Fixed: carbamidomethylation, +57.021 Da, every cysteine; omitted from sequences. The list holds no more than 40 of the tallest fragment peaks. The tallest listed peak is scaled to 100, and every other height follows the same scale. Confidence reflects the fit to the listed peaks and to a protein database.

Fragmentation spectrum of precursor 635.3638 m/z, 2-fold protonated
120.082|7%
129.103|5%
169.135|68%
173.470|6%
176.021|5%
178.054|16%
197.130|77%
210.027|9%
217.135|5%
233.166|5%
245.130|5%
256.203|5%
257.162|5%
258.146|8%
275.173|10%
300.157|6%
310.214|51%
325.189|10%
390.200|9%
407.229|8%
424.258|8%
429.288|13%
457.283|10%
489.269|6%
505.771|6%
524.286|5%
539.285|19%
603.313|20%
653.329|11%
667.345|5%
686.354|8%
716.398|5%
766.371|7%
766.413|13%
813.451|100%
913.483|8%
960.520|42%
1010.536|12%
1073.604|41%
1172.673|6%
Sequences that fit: {"PVLFPINVDQK": "99%"}
Protein match: 5-methyltetrahydrofolate:corrinoid/iron-sulfur protein co-methyltransferase (acsE, Q1PYX7)
Cleavage: one end was not made by the enzyme
Peak labels:
y2: 275.173
y3: 390.200
y4: 489.269
y5: 603.313
y6: 716.398
y7: 813.451
y7²⁺: 407.229
y8: 960.520
y9: 1073.604
y10: 1172.673
b2: 197.130
b3: 310.214
b4: 457.283
y1-H2O: 129.103
y2-H2O: 257.162
y2-NH3: 258.146
a2: 169.135
a4: 429.288
int. FP-CO: 217.135
int. FP: 245.130
int. PIN: 325.189
int. PINV: 424.258
int. PINVD: 539.285
int. PINVDQ: 667.345
imm(F): 120.082

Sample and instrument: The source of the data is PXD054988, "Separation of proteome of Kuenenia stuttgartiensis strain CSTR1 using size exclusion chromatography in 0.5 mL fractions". Sample: Candidatus Kuenenia stuttgartensis. Sample details: run type: fraction series; strain: CSTR1; material: cell extract; extract: size exclusion fraction F17 (0.5 mL); fraction: F17. The digestion used trypsin. Fragmentation was carried out by HCD, with Orbitrap Fusion as the instrument.